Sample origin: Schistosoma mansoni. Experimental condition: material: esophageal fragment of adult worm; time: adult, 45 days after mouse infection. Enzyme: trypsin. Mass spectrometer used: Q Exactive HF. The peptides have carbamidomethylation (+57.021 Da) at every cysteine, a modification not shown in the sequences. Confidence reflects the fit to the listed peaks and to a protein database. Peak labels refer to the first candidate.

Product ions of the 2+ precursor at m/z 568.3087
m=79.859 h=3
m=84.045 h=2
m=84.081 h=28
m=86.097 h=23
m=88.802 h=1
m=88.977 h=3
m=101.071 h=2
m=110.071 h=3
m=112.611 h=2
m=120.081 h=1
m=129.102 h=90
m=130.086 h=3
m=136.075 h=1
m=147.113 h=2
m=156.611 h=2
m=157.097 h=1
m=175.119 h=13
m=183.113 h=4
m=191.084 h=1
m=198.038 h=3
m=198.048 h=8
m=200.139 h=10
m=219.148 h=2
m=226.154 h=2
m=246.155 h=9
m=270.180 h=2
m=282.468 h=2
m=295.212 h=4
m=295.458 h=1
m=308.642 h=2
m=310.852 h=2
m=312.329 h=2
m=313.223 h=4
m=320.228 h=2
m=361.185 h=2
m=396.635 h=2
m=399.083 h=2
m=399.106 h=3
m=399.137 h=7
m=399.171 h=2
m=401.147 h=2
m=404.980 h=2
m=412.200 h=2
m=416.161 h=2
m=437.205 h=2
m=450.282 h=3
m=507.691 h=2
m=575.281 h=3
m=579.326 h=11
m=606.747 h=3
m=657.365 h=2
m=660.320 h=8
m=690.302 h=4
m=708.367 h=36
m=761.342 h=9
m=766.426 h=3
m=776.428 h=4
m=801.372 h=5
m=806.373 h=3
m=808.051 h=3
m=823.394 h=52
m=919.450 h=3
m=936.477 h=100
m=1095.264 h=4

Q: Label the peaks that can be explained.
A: {"y1+ +R": 175.119, "y3+ +FK": 450.282, "y4+ +E": 579.326, "y5+ +E": 708.367, "y6+ +D": 823.394, "y6++": 412.200, "y7+ +L": 936.477, "b2+ +AK": 200.139, "b3+ +L": 313.223, "y6-NH3+": 806.373, "y7-NH3+": 919.450, "b2-NH3+": 183.113, "b3-H2O+": 295.212, "immonium E-H2O": 84.045, "immonium K-NH3": 84.081, "immonium L/I": 86.097, "immonium F": 120.081}

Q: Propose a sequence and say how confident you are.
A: AKLDEEFKR (99%)
Apparently also in the isolation window: LDM(+15.99)ADDVDAR (2+), giving y2+ 246.155, y3+ 361.185, y5+ 575.281, y6+ 690.302, y7+ 761.342